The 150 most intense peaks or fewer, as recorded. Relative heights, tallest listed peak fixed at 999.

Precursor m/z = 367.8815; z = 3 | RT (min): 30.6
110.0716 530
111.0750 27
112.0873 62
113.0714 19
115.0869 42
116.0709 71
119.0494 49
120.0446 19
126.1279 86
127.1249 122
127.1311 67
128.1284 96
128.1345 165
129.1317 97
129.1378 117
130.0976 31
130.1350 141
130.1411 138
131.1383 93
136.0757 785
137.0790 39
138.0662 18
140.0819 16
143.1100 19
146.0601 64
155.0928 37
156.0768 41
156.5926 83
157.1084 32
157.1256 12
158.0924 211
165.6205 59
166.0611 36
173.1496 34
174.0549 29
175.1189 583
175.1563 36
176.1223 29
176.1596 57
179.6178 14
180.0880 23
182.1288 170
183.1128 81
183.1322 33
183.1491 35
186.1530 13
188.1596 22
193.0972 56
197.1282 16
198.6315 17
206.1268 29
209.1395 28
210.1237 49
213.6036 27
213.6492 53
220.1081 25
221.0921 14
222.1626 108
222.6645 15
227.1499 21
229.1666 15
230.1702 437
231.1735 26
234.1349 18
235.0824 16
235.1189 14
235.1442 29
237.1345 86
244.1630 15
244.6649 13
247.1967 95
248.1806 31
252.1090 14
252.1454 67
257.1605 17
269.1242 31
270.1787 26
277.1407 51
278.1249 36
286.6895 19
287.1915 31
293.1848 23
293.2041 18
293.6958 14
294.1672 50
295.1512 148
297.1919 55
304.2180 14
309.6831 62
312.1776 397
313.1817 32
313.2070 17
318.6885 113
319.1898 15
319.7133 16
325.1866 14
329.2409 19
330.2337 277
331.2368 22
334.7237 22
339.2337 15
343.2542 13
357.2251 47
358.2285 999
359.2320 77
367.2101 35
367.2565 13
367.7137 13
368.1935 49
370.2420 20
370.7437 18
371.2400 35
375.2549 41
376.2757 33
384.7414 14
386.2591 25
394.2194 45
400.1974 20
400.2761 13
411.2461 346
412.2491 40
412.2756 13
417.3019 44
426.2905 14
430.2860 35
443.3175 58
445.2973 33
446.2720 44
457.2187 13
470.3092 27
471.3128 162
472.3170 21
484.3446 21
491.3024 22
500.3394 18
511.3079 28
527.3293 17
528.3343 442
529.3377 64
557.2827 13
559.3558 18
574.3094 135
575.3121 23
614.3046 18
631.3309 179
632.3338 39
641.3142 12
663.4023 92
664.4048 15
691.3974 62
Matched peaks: y1 +R at 175.12; y2 +H at 312.18; y2++ at 156.59; y3 +V at 411.25; y3++ at 206.13; y4 +Y at 574.31; y5 +G at 631.33; b1 +(tmt)-Q at 358.23; b2 +I at 471.31; b3 +G at 528.33; b4 +Y at 691.40; y1-H2O at 157.11; y1-NH3 at 158.09; y2-H2O at 294.17; y2-NH3 at 295.15; y3-NH3 at 394.22; y4-NH3 at 557.28; y5-NH3 at 614.30; b3-NH3 at 511.31; a1 at 330.23; a2 at 443.32; a3 at 500.34; a4 at 663.40; int. GY-CO at 193.10; int. VH-CO at 209.14; int. GY at 221.09; int. VH at 237.13; int. YVH at 400.20; int. GYVH at 457.22; immonium H at 110.07; immonium R-NH3 at 112.09; immonium Y at 136.08; intact tag at 230.17; reporter at 126.13; reporter at 127.12; reporter at 127.13; reporter at 128.13; reporter at 128.13; reporter at 129.13; reporter at 129.14; reporter at 130.14; reporter at 130.14; reporter at 131.14; immonium H M+1 at 111.08; immonium Y M+1 at 137.08; y1 M+1 at 176.12; intact tag M+1 at 231.17; y2 M+1 at 313.18; a1 M+1 at 331.24; b1 M+1 at 359.23; y3 M+1 at 412.25; b2 M+1 at 472.32; b3 M+1 at 529.34; y4 M+1 at 575.31; y5 M+1 at 632.33; a4 M+1 at 664.40
Proposed peptides:
- (tmt)-QIGYVHR 99%
Modifications: a TMT 6/10/11-plex tag on the N-terminus | Elemental formula: C47[13C]4H81N14[15N]O12 | Theoretical neutral mass: 1100.6294 Da | Error: -6.1 ppm | Matched intensity: 73% | Cleavages seen: 6 of 6 | Neutral mass: 1100.623 Da

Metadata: The sample derives from Equus caballus. The digest was prepared with trypsin. The peptides were measured on Q Exactive HF.